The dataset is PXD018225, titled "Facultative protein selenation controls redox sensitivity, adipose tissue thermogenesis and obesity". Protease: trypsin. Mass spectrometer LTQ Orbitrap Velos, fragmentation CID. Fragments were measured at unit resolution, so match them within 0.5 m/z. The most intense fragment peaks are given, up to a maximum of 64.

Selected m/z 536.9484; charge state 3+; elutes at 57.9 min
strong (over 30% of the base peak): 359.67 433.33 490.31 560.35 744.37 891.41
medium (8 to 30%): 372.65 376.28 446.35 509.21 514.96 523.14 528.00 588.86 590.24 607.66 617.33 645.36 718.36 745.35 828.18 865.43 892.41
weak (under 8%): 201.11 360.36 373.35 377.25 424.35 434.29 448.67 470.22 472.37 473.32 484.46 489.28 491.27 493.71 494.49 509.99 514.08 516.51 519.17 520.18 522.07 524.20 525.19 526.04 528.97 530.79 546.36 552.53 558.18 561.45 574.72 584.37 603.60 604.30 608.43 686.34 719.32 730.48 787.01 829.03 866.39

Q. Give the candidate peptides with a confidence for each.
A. [TMT6plex]-DNWVFC[Nethylmaleimide]GGK[TMT6plex] (near certain)

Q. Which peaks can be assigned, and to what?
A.
mz,ion
359.67,y(4)++
372.65,b(4)++
376.28,y(1)
377.25,y(1) M+1
433.33,y(2)
434.29,y(2) M+1
446.35,b(5)++
490.31,y(3)
491.27,y(3) M+1
560.35,b(6)++
588.86,b(7)++
617.33,a(3) or b(8)++
645.36,b(3)
718.36,y(4)
719.32,y(4) M+1
744.37,b(4)
745.35,b(4) M+1
865.43,y(5)
866.39,y(5) M+1
891.41,b(5)
892.41,b(5) M+1

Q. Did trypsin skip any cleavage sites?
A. None present.

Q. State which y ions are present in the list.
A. y1, y2, y3, y4 and y5.

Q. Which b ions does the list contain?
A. b3, b4, b5, b6 and b7.

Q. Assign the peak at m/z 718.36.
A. It is y(4) at m/z 718.36: the last 4 residues (CGGK), charge 1+.